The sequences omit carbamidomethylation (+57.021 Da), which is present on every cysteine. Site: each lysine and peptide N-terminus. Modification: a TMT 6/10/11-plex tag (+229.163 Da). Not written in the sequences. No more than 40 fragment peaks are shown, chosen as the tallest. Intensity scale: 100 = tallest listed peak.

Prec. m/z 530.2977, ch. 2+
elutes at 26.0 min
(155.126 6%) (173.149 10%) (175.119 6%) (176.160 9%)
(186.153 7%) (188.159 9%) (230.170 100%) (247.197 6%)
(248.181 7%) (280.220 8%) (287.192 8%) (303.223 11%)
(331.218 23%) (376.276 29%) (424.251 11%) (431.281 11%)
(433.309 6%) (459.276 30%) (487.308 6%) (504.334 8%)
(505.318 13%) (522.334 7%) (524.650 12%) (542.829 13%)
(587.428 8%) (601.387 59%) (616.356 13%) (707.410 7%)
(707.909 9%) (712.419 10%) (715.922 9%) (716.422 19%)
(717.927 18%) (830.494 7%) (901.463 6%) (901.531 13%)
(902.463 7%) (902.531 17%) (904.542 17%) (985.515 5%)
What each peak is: 175.119 y1 | 230.170 whole tag | 287.192 b1 | 424.251 b2
Candidates:
* GHLQGYR [0.90]
Modified residues: only the fixed ones
Elemental formula: C44[13C]4H75N14[15N]O12
Calculated mass: 1058.5824 Da
Error: -1.5 ppm
Bonds covered: 3 of 6
Taxon: Mus musculus

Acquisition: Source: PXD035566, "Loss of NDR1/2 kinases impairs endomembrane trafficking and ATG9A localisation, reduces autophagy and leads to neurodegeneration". Species sampled: Mus musculus. The peptides come from proteins digested with trypsin. MS/MS on Orbitrap Eclipse, fragmentation by HCD.